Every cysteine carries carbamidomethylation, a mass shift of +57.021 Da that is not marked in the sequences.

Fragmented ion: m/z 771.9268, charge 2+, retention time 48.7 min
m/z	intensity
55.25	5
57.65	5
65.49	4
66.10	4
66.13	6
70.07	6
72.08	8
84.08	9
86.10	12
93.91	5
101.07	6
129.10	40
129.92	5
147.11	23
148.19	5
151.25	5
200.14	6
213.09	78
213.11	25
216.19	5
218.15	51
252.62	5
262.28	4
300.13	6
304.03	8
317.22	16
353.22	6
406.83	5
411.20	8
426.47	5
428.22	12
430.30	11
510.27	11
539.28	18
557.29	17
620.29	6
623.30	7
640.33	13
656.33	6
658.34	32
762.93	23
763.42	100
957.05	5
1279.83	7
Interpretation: QGGGKVETVQELVAK
Certainty: confident
Chemical formula: C66H115N19O23
Precursor error: -1.5 ppm
Explained intensity: 54%
Bonds covered: 7 of 14
Organism: Cryptococcus neoformans
Order not shown by the fragments: Q1-G4, V6-E7, T8-E11
Ion assignments:
y1	147.11
y2	218.15
y3	317.22
y4	430.30
b4	300.13
b5	428.22
b7	656.33
y1-H2O	129.10
y2-H2O	200.14
b5-NH3	411.20
b6-NH3	510.27
a1	101.07
p-H2O^2	762.93
p-NH3^2	763.42
imm(V)	72.08
imm(K-NH3)	84.08
imm(L/I)	86.10

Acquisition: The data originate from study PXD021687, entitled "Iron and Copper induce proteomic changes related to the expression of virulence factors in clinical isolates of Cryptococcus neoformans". Source organism: Cryptococcus neoformans VNI. The study asks how combined iron and copper exposure changes the cytoplasmic proteome of two clinical isolates of Cryptococcus neoformans var. grubii VNI with high and low pathogenicity. Each isolate was grown in minimal medium with or without 50 µM iron plus 500 µM copper, in four biological replicates, and the conditions were compared by label-free quantitative proteomics. The sample: strain: clinical isolate 2807 (VNI); material: cytoplasmic protein extract of yeast cells; medium: minimal medium. The proteins had been digested by trypsin. Note that the instrument was Q Exactive HF.